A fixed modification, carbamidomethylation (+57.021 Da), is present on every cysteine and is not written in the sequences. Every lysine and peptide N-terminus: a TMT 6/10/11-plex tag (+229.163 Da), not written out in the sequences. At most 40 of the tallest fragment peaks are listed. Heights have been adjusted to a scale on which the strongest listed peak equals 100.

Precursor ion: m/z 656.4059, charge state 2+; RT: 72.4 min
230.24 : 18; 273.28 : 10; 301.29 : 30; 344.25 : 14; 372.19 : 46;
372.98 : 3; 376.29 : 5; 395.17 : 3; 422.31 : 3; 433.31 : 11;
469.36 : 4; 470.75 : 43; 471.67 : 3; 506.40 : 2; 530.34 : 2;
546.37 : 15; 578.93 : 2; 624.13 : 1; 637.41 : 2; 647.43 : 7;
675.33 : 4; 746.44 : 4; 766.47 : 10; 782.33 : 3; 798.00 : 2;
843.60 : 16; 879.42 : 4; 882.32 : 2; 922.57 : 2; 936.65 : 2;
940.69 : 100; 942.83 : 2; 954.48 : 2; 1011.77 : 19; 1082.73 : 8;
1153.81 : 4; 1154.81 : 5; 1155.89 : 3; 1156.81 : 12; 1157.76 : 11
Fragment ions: y1+ +K 376.29, y2+ +G 433.31, y3+ +L 546.37, y4+ +E 675.33, y5+ +A 746.44, y6+ +P 843.60, y6++ 422.31, y7+ +P 940.69, y7++ 470.75, y8+ +A 1011.77, y8++ 506.40, b1+ +A 301.29, b2+ +A 372.19, b3+ +P 469.36, b5+ +PA 637.41, b6+ +E 766.47, b7+ +L 879.42, b8+ +G 936.65, y7-H2O+ 922.57, a1+ 273.28, a2+ 344.25, p-H2O++ 647.43
Best match: AAPPAELGK
Reliability: secure, 99%
Chemical formula: C54[13C]8H104N12[15N]2O16
Monoisotopic mass: 1310.7964 Da
Precursor error: +0.7 ppm
Bond coverage: 8 of 8
Protein match: tRNA-splicing endonuclease positive effector (PAPYR_10549, A0ABQ8U5S2)
Location: 2152-2160
Stretches of unproven order: none

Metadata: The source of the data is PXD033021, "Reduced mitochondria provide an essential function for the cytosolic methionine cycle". Source organism: Paratrimastix pyriformis. The sample: material: cells; tmt channels: differential centrifugation subcellular fractions (LOPIT). Cleaved with trypsin. Fragmentation was carried out by CID, with Orbitrap Fusion as the instrument. Fragments were measured at unit resolution, so match them within 0.5 m/z.